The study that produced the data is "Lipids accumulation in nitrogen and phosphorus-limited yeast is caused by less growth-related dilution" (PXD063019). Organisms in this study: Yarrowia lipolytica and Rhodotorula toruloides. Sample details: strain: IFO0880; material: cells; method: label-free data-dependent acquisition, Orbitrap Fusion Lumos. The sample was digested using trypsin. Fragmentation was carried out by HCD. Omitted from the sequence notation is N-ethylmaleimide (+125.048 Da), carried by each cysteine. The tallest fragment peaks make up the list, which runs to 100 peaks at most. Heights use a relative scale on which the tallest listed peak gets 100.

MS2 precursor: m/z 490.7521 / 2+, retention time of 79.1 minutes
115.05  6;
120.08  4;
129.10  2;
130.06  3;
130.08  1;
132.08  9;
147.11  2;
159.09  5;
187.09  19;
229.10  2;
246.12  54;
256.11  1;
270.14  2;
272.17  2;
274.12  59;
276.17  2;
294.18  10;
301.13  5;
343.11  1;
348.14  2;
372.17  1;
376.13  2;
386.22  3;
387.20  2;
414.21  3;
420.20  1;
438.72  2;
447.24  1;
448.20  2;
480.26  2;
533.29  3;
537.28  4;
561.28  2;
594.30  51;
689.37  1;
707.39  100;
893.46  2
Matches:
1. SWLGGWFK, probability 0.99
Calculated monoisotopic mass: 979.4916 Da | Mass error: -2.0 ppm | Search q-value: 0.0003 | Neutral mass: 979.490 Da | Order not fixed by the main ion series: none
Peak annotations: 115.05 internal GG, 120.08 imm F, 129.10 y1-18, 130.08 y1-17, 147.11 y1, 159.09 imm W, 246.12 a2, 256.11 b2-18, 274.12 b2, 276.17 y2-18, 294.18 y2, 301.13 internal GGW, 387.20 b3, 414.21 internal WLGG, 438.72 y7-17^2, 447.24 y7^2, 448.20 internal GGWF, 480.26 y3, 537.28 y4, 594.30 y5, 707.39 y6, 893.46 y7